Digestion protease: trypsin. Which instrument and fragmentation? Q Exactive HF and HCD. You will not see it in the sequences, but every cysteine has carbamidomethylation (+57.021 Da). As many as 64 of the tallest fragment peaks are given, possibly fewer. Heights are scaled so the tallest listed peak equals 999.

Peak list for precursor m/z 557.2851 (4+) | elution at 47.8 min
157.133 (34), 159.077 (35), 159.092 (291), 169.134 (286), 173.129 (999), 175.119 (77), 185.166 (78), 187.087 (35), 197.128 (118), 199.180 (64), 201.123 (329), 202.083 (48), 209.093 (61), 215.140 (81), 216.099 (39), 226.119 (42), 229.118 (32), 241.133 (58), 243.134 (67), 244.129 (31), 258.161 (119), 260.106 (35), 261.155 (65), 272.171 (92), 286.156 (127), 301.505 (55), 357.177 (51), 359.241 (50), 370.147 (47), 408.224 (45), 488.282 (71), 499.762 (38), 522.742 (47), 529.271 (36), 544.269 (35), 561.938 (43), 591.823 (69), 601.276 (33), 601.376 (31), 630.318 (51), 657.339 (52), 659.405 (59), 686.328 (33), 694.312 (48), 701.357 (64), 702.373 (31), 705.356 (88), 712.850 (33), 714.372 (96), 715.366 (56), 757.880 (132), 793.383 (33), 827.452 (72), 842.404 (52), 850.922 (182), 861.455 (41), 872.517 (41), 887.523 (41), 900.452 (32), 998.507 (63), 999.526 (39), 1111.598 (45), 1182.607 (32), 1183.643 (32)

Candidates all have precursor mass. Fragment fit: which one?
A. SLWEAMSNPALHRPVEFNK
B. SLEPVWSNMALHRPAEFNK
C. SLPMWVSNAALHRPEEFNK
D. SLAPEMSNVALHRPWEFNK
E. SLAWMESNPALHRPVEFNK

The answer is B. Count the b and y ions that match: 3 for A, 13 for B, 4 for C, 3 for D and 3 for E.

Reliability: near certain, 99%
Assigned peaks: a2+ (173.13), b2+ (201.12), W immonium (159.09), PV-CO internal (169.13), y14++ (850.92), y13++ (757.88), VW internal (286.16), VW-CO internal (258.16), PV internal (197.13), y6+ (705.36), LE-CO internal (215.14), y10++ (591.82), LE internal (243.13), y2+ (261.16), y8+ (998.51), y11++ (657.34), y14-NH3++ (842.40), SN internal (202.08), y3+ (408.22), y9+ (1111.60), y7+ (861.46), y8++ (499.76), y15++ (900.45), y2-NH3+ (244.13)